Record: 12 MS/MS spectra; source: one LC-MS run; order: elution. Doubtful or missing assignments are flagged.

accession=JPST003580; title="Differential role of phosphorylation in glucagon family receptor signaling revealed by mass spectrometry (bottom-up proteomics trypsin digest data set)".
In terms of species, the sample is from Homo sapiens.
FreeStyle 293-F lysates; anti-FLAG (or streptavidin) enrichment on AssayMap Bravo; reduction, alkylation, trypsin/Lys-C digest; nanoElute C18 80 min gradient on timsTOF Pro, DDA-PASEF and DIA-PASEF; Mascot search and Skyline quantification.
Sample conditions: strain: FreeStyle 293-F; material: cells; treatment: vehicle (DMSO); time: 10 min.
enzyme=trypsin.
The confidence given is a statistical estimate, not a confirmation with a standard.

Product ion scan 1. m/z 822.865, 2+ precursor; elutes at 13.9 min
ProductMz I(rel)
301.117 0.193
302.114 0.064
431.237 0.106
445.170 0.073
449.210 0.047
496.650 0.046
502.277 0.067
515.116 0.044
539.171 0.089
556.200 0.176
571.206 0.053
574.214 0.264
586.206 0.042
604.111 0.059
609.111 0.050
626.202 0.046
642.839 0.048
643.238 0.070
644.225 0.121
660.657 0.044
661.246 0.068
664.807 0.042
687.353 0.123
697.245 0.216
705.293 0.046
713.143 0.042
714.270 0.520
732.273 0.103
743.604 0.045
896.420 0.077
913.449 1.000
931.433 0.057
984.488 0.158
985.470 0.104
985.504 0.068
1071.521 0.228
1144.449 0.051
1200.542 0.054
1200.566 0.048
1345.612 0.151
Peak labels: 431.237 [y(3)] | 502.277 [y(4)] | 687.353 [y(6)] | 913.449 [y(8)] | 984.488 [y(9)] | 1071.521 [y(10)] | 1200.566 [y(11)] | 301.117 [b(2)] | 445.170 [b(4)] | 574.214 [b(5)] | 661.246 [b(6)] | 732.273 [b(7)] | 896.420 [y(8)-17] | 556.200 [b(5)-18] | 643.238 [b(6)-18] | 644.225 [b(6)-17] | 714.270 [b(7)-18]
Peptide: [Carbamidomethyl]-NEGSESAPEGQAQQR (prob. 0.70) or something else (prob. 0.30)

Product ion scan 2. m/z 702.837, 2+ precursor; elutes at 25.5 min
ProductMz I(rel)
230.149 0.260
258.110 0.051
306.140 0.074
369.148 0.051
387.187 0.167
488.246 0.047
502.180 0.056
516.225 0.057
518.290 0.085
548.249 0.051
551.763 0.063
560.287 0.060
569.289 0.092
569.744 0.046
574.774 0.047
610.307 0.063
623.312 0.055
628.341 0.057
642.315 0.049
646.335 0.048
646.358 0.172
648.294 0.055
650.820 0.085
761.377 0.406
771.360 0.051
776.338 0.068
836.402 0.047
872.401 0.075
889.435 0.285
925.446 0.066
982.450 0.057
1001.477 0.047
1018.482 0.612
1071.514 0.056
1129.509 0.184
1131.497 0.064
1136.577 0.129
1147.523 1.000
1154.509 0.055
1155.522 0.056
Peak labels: 518.290 [y(4)] | 646.358 [y(5)] | 761.377 [y(6)] | 889.435 [y(7)] | 1018.482 [y(8)] | 1147.523 [y(9)] | 387.187 [b(3)] | 516.225 [b(4)] | 628.341 [y(5)-18] | 872.401 [y(7)-17] | 1129.509 [y(9)-18] | 230.149 [a(2)] | 258.110 [int EQ] | 502.180 [int EEQD]
Peptide: [Carbamidomethyl]-SLEEQDQETLR (prob. 0.70) or something else (prob. 0.30)

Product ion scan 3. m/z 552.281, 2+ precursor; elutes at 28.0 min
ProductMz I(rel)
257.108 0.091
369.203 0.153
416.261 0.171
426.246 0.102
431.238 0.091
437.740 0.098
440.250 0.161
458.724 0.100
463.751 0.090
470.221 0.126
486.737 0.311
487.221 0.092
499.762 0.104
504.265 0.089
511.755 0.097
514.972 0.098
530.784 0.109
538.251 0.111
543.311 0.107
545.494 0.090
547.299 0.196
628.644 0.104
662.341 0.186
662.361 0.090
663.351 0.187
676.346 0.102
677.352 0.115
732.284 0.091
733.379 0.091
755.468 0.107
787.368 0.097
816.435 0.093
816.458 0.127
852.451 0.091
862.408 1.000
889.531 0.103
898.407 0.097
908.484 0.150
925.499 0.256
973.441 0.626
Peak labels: 416.261 [y(3)] | 547.299 [y(4)] | 676.346 [y(5)] | 862.408 [y(6)] | 973.441 [y(7)-17] | 486.737 [y(7)-18^2] | 487.221 [y(7)-17^2]
Peptide: LQE[Carbamidomethyl]EMLQR (prob. 0.55) or LQEE[Carbamidomethyl]MLQR (prob. 0.15) or something else (prob. 0.30)

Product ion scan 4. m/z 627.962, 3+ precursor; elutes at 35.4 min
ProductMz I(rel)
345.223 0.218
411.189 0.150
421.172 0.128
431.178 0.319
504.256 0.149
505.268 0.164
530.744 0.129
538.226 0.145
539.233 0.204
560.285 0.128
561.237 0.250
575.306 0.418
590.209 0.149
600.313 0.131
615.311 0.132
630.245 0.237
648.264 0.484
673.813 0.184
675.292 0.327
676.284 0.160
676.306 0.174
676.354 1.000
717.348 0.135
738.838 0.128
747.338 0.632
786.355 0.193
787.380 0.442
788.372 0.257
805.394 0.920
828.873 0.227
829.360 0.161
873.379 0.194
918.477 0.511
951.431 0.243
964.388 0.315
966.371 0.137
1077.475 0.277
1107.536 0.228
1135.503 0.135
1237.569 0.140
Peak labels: 575.306 [y(5)] | 676.354 [y(6)] | 805.394 [y(7)] | 918.477 [y(8)] | 561.237 [b(4)] | 648.264 [b(5)] | 747.338 [b(6)] | 964.388 [b(8)] | 1077.475 [b(9)] | 539.233 [b(9)^2] | 787.380 [y(7)-18] | 788.372 [y(7)-17] | 786.355 [b(7)-18] | 431.178 [int EDSV]
Peptide: [Carbamidomethyl]-KMEDSVGC[Carbamidomethyl]LETAEEVK (prob. 0.30) or something else (prob. 0.70)

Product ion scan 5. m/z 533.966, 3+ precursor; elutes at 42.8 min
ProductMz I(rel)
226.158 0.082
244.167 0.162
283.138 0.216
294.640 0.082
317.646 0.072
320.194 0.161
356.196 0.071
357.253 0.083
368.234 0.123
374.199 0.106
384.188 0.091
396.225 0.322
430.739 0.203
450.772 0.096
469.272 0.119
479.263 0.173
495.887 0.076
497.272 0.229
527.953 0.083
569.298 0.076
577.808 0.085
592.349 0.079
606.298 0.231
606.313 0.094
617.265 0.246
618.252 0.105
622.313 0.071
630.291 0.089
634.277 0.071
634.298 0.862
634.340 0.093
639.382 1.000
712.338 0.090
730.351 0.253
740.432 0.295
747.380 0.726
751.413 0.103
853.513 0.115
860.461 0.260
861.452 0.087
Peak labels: 244.167 [y(2)] | 357.253 [y(3)] | 639.382 [y(6)] | 320.194 [y(6)^2] | 740.432 [y(7)] | 853.513 [y(8)] | 634.298 [b(4)] | 317.646 [b(4)^2] | 747.380 [b(5)] | 374.199 [b(5)^2] | 860.461 [b(6)] | 430.739 [b(6)^2] | 617.265 [b(4)-17] | 730.351 [b(5)-17] | 577.808 [b(9)-18^2] | 606.298 [a(4)] | 527.953 [parent-18^3] | 283.138 [int PNA] | 384.188 [int TPNA] | 396.225 [int PNAI]
Peptide: [Carbamidomethyl]-QRYEILTPNAIPK (prob. 0.70) or something else (prob. 0.30)

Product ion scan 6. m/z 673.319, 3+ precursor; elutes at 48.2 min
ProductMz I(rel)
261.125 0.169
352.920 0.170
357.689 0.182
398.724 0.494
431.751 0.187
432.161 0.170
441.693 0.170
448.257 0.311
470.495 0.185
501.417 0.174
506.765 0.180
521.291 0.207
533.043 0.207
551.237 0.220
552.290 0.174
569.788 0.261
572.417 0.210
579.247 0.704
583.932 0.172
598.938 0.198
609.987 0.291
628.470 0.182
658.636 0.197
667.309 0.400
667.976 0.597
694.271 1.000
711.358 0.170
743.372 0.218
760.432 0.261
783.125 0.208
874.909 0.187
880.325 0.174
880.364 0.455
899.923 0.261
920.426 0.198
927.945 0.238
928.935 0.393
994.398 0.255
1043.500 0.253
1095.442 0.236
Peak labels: 579.247 [y(4)] | 694.271 [y(5)] | 880.364 [y(6)] | 994.398 [y(7)] | 1095.442 [y(8)] | 927.945 [y(15)^2] | 261.125 [b(2)] | 432.161 [y(6)-17^2] | 711.358 [b(12)-18^2] | 667.309 [parent-18^3]
Peptide: YPIEHGIITNWDDM[Carbamidomethyl]EK (prob. 0.20) or YPIEHGIITNWDD[Carbamidomethyl]MEK (prob. 0.10) or YPIEHGIITNWDDME[Carbamidomethyl]K (prob. 0.10) or something else (prob. 0.60)

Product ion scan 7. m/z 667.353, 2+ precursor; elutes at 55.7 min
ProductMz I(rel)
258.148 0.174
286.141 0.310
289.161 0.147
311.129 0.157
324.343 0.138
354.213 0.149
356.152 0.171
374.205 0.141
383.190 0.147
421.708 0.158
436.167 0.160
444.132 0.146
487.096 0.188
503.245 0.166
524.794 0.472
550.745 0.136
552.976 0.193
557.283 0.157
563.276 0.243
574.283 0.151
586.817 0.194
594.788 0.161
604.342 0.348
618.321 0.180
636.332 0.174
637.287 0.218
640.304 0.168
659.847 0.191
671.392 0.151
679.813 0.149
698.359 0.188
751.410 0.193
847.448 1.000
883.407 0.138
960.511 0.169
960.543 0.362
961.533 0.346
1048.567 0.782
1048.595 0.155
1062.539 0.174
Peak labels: 604.342 [y(5)] | 751.410 [y(6)] | 1048.567 [y(9)] | 524.794 [y(9)^2] | 286.141 [b(2)] | 383.190 [b(3)] | 847.448 [y(7)-17] | 258.148 [a(2)]
Peptide: [Carbamidomethyl]-LDPSIFESLQK (prob. 0.35) or something else (prob. 0.65)

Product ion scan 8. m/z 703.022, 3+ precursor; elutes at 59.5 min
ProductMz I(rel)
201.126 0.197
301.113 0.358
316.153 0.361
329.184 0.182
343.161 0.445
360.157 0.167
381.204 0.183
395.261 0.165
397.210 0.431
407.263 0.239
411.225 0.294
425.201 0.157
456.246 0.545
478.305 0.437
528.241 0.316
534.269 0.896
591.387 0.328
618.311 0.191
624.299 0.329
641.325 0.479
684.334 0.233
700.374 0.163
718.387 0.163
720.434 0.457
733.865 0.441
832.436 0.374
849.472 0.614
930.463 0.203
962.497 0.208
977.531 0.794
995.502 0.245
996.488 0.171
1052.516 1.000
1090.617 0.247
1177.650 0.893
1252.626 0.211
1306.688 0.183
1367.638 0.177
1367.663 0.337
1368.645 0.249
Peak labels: 397.210 [y(3)] | 534.269 [y(4)] | 718.387 [y(6)] | 832.436 [y(7)] | 995.502 [y(8)] | 1052.516 [y(9)] | 1252.626 [y(11)] | 1367.663 [y(12)] | 684.334 [y(12)^2] | 733.865 [y(13)^2] | 301.113 [b(3)] | 528.241 [b(5)] | 641.325 [b(6)] | 700.374 [y(6)-18] | 618.311 [y(11)-17^2] | 624.299 [b(6)-17] | 316.153 [int DSL] | 343.161 [int DLN] | 456.246 [int DLNL]
Peptide: [Carbamidomethyl]-GADLNLVDSLGYNALHYSK (prob. 0.65) or something else (prob. 0.35)

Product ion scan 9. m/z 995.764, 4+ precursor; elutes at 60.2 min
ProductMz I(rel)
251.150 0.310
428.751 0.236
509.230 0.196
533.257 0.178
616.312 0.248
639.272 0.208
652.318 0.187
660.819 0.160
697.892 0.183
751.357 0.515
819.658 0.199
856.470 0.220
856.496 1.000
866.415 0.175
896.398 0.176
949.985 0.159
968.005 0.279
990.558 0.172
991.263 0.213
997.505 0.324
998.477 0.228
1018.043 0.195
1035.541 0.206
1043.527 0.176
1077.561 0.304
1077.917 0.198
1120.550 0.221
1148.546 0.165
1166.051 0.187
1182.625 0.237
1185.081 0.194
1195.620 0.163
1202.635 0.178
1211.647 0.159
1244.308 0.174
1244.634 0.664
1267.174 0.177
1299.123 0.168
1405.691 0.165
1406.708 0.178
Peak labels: 856.496 [y(8)] | 428.751 [y(8)^2] | 251.150 [b(2)] | 509.230 [b(4)] | 751.357 [b(6)] | 660.819 [b(11)^2] | 1120.550 [b(18)^2] | 1405.691 [b(23)^2] | 616.312 [b(10)-18^2] | 652.318 [b(11)-17^2] | 991.263 [parent-18^4]
Peptide: LHEEEIQELQAQIQEQH[Carbamidomethyl]VQIDVDVSKPDLTAALR (prob. 0.20) or LHEEEIQELQAQIQE[Carbamidomethyl]QHVQIDVDVSKPDLTAALR (prob. 0.05) or something else (prob. 0.75)

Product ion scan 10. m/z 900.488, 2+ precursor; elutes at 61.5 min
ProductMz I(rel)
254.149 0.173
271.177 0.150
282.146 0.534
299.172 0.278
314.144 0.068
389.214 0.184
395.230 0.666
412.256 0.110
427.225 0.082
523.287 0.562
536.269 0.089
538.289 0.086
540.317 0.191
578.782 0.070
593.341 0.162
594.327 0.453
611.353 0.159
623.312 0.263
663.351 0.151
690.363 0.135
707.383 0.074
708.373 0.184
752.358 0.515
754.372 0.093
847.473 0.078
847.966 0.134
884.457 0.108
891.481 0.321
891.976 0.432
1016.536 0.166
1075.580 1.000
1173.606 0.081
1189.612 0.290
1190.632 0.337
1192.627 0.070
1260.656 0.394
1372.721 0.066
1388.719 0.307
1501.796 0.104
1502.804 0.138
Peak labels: none made
Peptide: unknown

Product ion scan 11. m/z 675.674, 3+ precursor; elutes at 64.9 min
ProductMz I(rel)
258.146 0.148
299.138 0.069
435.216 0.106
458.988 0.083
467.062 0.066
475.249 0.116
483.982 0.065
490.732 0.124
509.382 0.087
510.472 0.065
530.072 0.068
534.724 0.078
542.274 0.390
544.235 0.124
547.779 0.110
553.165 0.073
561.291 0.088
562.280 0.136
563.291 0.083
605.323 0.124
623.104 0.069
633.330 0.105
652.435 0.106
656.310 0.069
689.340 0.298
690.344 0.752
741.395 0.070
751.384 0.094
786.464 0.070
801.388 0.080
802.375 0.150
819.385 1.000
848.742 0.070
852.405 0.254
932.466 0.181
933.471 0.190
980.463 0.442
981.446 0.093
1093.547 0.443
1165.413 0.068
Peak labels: 475.249 [y(4)] | 562.280 [y(5)] | 633.330 [y(6)] | 690.344 [y(7)] | 819.385 [y(8)] | 932.466 [y(9)] | 542.274 [b(4)] | 689.340 [b(5)] | 852.405 [b(6)] | 980.463 [b(7)] | 490.732 [b(7)^2] | 1093.547 [b(8)] | 258.146 [y(2)-17] | 933.471 [y(9) isotope]
Peptide: [Carbamidomethyl]-SFHIFYQLIEGASAEQK (prob. 0.40) or SFH[Carbamidomethyl]IFYQLIEGASAEQK (prob. 0.25) or something else (prob. 0.35)

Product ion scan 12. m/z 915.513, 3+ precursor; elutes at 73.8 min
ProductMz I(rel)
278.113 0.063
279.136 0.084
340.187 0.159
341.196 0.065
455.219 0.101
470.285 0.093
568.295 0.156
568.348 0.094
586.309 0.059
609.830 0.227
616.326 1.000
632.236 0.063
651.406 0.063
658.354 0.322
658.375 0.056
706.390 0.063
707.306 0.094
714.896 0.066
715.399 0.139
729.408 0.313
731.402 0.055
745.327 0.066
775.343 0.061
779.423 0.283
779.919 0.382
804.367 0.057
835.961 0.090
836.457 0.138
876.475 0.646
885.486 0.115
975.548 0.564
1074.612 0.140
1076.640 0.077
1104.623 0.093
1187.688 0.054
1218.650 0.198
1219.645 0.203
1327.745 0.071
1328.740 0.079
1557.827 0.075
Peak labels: none made
Peptide: none found